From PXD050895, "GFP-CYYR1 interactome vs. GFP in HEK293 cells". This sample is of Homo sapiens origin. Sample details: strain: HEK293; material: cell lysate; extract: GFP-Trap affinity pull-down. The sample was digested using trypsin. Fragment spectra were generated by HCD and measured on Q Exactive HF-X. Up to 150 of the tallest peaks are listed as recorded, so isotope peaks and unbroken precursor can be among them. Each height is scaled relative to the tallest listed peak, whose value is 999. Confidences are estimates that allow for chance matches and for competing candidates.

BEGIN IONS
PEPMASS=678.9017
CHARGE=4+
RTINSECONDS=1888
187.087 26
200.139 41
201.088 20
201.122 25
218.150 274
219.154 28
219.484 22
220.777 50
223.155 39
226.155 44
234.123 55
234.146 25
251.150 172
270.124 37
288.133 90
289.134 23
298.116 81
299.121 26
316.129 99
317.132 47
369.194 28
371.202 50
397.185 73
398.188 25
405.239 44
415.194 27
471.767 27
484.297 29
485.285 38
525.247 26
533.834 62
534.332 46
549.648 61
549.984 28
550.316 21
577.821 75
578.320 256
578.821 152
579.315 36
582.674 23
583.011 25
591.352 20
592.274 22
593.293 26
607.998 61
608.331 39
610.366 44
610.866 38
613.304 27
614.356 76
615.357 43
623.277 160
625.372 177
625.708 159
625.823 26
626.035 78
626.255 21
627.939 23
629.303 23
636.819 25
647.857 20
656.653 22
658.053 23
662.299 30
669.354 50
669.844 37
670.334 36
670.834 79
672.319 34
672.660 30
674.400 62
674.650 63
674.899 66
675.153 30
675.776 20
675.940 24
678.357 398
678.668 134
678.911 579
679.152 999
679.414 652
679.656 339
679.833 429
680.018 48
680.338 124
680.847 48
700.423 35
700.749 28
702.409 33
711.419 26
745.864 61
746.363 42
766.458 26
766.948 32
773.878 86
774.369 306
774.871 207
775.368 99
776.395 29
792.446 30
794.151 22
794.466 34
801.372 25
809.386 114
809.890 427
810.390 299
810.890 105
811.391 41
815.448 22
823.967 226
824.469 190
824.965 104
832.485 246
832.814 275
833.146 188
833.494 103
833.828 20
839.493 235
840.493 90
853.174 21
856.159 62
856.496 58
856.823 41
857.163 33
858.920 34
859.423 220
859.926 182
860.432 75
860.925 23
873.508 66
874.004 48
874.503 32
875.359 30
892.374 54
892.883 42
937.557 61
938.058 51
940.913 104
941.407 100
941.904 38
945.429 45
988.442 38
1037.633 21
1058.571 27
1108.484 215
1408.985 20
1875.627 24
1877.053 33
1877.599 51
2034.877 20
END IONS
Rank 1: RPAVASARPSILPSKDVKPKPIADAK
Confidence: very likely
Runners-up: n/a
Mods: none | Formula: C121H210N36O34 | Error: -1.2 ppm | Neutral mass: 2711.578 Da
Assignments:
200.14,y2-18
201.12,y2-17
218.15,y2
219.15,y2 isotope
405.24,b8^2
484.30,y9^2
533.83,y10^2
534.33,y10^2 isotope
549.65,b16^3
549.98,b16^3 isotope
550.32,b16^3 2nd isotope
582.67,b17^3
583.01,b17^3 isotope
591.35,y11^2
610.37,b12^2
610.87,b12^2 isotope
614.36,y6
615.36,y6 isotope
625.37,b18^3
625.71,b18^3 isotope
674.40,parent-18^4
674.65,parent-17^4
674.90,parent-17^4 isotope
675.15,parent-17^4 2nd isotope
700.42,b20^3
702.41,b14^2
766.46,b15^2
792.45,b8-17
794.15,b23^3
815.45,b16-17^2
823.97,b16^2
824.47,b16^2 isotope
824.97,b16^2 2nd isotope
832.49,b24^3
832.81,b24^3 isotope
833.15,b24^3 2nd isotope
839.49,y8
840.49,y8 isotope
856.16,b25^3
856.50,b25^3 isotope
856.82,b25^3 2nd isotope
857.16,b25^3 3rd isotope
873.51,b17^2
874.00,b17^2 isotope
874.50,b17^2 2nd isotope
937.56,b18^2
938.06,b18^2 isotope